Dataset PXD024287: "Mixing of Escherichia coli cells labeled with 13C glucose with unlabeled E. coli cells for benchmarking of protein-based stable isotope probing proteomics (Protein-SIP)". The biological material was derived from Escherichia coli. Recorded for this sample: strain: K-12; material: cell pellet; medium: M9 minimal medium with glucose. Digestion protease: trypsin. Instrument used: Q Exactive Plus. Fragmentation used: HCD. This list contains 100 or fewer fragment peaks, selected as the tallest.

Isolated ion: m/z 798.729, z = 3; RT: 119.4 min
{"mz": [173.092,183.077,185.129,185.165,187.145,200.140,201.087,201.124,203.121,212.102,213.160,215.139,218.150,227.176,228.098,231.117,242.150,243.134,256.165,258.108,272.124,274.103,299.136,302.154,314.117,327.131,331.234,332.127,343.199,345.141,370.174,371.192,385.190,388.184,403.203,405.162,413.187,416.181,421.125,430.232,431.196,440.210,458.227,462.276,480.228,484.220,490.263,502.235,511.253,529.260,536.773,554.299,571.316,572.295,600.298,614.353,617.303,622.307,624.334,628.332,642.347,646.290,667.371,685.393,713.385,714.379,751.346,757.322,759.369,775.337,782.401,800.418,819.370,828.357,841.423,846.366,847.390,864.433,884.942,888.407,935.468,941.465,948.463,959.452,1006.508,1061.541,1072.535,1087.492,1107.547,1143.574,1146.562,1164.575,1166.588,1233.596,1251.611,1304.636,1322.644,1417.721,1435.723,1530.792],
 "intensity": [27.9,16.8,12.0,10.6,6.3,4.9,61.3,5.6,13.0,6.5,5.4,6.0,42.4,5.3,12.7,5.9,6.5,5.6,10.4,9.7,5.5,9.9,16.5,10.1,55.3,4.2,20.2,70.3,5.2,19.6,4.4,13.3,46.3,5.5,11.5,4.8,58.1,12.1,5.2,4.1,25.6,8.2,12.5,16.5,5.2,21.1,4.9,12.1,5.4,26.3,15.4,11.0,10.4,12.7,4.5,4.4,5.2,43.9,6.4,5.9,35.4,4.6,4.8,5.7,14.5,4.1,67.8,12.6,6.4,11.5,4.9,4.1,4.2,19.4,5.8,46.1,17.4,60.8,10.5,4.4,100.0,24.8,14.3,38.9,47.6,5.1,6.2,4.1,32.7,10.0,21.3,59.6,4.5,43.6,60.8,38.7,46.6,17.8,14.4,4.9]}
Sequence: EAMVASDAALLASGTAALEC[+57.0215]MLAK
Estimated confidence: confident, 99%
Modifications: carbamidomethylation on C20
Theoretical neutral mass: 2393.1641 Da
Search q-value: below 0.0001
Protein match: Lipid-A-disaccharide synthase (lpxB, Q8X8X7)
Protein positions: 263-286
Fragment matches: a2 at 173.09; b2-H2O at 183.08; int. AL at 185.13; y2-H2O at 200.14; b2 at 201.09; y2-NH3 at 201.12; int. MV-CO at 203.12; int. LE-CO at 215.14; y2 at 218.15; int. LL at 227.18; int. MV at 231.12; int. LE at 243.13; int. AAL at 256.17; int. DAA at 258.11; int. ASD at 274.10; int. AMV at 302.15; b3-H2O at 314.12; y3 at 331.23; b3 at 332.13; int. ASDA at 345.14; int. DAAL at 371.19; a4 at 403.20; int. C[+57.0215]ML at 405.16; b4-H2O at 413.19; b4 at 431.20; y4 at 462.28; b5-H2O at 484.22; b5 at 502.24; y12-H2O++ at 617.30; y5 at 622.31; y6 at 751.35; b8-H2O at 757.32; b8 at 775.34; b9-H2O at 828.36; b9 at 846.37; y7 at 864.43; y8 at 935.47; b10 at 959.45; y9 at 1006.51; b11 at 1072.54; y10 at 1107.55; b12 at 1143.57; y11-H2O at 1146.56; y11 at 1164.58; y12-H2O at 1233.60; y12 at 1251.61; y13-H2O at 1304.64; y13 at 1322.64; y14-H2O at 1417.72; y14 at 1435.72; y15-H2O at 1530.79